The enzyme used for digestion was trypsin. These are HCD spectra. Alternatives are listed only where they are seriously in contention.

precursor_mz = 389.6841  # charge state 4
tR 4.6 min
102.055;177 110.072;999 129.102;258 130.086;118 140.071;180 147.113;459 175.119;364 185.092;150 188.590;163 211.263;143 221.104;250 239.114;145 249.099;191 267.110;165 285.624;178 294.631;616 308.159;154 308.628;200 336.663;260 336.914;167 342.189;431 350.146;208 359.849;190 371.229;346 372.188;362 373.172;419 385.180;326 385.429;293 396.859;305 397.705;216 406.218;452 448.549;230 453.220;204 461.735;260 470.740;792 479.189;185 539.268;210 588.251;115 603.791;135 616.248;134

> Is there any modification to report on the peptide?
Yes, the peptide is modified: cyclisation to pyroglutamate on the N-terminus.

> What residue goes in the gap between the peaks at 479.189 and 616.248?
The separation is 137.059, consistent with histidine (H) at residue mass 137.059.

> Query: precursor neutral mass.
1554.707 Da, calculated as (m/z − 1.00728) × 4.

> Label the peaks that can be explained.
175.119: y1 +R, 342.189: y5++, 406.218: y6++ +Q, 470.740: y7++ +E, 539.268: y8++ +H, 359.849: y8+++, 603.791: y9++ +E, 448.549: y10+++ +H, 336.663: y10++++, 350.146: b3 +[Gln->pyro-Glu]-QTH, 479.189: b4 +E, 616.248: b5 +H, 308.628: b5++, 249.099: b6+++ +E, 397.705: y6-NH3++, 461.735: y7-H2O++, 185.092: a2, 588.251: a5, 385.180: precursor-H2O++++, 385.429: precursor-NH3++++, 221.104: internal TH-H2O, 239.114: internal TH, 267.110: internal HE, 102.055: immonium E, 110.072: immonium H, 336.914: y10++++ 13C

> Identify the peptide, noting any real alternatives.
[Gln->pyro-Glu]-QTHEHEQSHQRR, probability 0.99